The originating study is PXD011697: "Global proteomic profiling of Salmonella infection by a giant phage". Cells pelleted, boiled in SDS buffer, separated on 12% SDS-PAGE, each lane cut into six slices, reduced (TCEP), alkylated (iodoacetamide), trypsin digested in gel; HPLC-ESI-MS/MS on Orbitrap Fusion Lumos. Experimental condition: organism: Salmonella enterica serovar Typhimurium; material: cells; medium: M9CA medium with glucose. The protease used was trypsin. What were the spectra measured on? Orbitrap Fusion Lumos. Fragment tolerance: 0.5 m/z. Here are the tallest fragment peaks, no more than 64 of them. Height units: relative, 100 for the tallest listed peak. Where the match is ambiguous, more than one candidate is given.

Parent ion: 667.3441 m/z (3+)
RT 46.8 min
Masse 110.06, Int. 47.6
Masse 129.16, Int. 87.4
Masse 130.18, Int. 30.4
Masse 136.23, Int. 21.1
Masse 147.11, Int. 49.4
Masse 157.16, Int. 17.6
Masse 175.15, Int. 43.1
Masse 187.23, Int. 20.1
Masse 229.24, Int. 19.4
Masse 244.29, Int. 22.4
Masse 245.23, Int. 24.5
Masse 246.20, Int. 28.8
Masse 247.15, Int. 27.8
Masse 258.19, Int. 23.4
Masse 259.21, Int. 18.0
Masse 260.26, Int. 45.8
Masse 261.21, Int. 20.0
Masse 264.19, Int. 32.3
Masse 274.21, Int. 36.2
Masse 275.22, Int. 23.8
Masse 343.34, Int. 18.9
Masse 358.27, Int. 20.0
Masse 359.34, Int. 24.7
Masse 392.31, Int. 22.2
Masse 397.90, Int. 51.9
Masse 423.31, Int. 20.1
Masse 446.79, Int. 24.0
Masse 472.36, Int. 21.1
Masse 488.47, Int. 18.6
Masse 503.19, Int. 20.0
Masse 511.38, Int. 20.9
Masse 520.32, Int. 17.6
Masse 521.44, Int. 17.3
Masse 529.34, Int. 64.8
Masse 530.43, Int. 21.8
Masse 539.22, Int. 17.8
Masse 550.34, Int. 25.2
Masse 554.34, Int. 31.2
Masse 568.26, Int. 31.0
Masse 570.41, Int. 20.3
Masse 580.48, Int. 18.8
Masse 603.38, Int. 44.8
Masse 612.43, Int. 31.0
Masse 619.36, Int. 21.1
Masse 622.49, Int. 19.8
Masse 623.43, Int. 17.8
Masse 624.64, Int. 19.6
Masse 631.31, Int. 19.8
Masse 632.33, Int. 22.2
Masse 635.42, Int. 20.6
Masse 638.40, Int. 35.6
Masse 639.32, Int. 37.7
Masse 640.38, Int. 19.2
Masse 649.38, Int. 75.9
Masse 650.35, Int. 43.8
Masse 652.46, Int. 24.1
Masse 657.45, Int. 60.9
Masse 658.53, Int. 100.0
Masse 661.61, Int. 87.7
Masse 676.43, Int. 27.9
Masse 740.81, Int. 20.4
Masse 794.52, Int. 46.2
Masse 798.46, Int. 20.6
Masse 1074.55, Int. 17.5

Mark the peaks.
imm H (110.06), imm Y (136.23), y1-H2O (157.16), y1 (175.15), y2 (246.20), a2 (264.19), y3 (359.34), y7++ (397.90), y4 (472.36), y10++ or y5-H2O (511.38), b4 (520.32), y5 (529.34), y5 M+1 (530.43), b10++ (554.34), y16+++ (570.41), y12++ (612.43), b5-H2O (631.31), b5-NH3 (632.33), b5 (649.38), y6 (657.45), precursor-H2O+++ (661.61), y13++ (676.43), y14++ (740.81), y7 (794.52), y15++ (798.46)

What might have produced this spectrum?
QYLDEKSDGAVHQGIIAR
Confidence: 0.99
Also possible: -

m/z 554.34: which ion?
At m/z 554.34: b10++, corresponding to the first 10 residues (QYLDEKSDGA), charge 2+.

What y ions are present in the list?
y1, y2, y3, y4, y5, y6, y7, y12, y13, y14, y15 and y16.

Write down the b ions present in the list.
b4, b5 and b10.

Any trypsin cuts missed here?
The sequence shows 1: after K6.